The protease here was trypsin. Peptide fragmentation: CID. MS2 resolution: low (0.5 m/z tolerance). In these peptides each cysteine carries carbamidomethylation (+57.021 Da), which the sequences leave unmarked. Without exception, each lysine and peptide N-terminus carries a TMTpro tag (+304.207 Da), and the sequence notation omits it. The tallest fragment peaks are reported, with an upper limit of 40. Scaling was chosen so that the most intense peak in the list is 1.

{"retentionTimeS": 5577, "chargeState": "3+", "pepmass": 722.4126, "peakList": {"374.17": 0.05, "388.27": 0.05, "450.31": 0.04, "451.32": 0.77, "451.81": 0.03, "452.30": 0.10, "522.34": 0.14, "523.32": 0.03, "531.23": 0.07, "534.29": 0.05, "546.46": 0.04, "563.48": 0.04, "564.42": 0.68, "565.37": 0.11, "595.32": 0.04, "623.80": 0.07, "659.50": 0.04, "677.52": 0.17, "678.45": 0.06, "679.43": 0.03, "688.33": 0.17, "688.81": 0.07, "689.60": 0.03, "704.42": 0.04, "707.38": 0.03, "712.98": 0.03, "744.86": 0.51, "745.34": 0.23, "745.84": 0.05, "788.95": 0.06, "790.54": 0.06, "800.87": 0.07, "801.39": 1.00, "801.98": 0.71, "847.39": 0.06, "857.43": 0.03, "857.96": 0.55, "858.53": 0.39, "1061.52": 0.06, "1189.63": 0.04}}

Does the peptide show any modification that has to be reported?
Negative.

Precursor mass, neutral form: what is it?
Applying (m/z − 1.00728) × 3 yields 2164.216 Da.

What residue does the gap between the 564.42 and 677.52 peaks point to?
The observed gap, 113.10, agrees with the residue mass of leucine or isoleucine (L/I), 113.08.

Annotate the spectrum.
{"b13^2": 801.39, "y1": 451.32, "y2": 564.42, "b14^2": 857.96, "b12^2": 744.86, "y3": 677.52, "b11^2": 688.33, "b8-18^2": 522.34, "y2 13C": 565.37, "b10^2": 623.80, "b8^2": 531.23, "b8": 1061.52, "b6": 847.39, "y3 13C": 678.45, "y4": 790.54, "b3": 534.29, "b9^2": 595.32, "b9": 1189.63, "y2-18": 546.46, "y3-18": 659.50}

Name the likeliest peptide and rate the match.
* GGDPSETLQGELILK: firm

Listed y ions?
y1, y2, y3 and y4.

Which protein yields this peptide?
Rho guanine nucleotide exchange factor 18 (ARHGEF18, Q6ZSZ5), residues 859 to 873.

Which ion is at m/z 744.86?
mz=744.86; ion=b12^2; description=the first 12 residues (GGDPSETLQGEL), charge 2+

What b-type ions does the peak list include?
b3, b6, b8, b9, b10, b11, b12, b13 and b14.